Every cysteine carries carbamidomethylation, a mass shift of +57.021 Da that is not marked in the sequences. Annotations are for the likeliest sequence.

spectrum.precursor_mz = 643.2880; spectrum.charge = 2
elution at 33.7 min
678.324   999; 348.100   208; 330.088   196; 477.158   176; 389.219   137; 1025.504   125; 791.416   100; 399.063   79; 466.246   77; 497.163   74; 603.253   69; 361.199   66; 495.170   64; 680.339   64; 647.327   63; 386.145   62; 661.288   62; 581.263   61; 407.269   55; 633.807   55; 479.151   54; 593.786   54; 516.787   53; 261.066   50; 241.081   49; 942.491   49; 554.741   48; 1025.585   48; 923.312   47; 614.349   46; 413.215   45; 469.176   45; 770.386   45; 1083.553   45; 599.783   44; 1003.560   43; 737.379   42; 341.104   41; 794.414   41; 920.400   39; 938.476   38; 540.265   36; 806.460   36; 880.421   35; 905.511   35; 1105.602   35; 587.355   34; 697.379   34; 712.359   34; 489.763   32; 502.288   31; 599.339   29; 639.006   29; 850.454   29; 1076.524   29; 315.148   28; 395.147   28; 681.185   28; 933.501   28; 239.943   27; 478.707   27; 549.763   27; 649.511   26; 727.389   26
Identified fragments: b2 at 261.066 | b3-H2O at 330.088 | b3 at 348.100 | y3 at 466.246 | b4-H2O at 477.158 | b4 at 495.170 | y4 at 581.263 | y5-NH3 at 661.288 | y5 at 678.324 | y6 at 791.416 | y7 at 938.476 | y8 at 1025.504
Possible peptides: {"(carb)-GCSFLPDQYR": "90%"}
Formula: C55H80N16O18S
Theoretical neutral mass: 1284.5557 Da
Explained intensity: 48%
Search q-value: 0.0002
Measured neutral mass: 1284.561 Da
Residues whose order the peaks leave open: G1-C2, Q8-R10

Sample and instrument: Organism(s): Ovis aries. Proteins were proteolysed with trypsin. Instrument of acquisition: timsTOF Pro.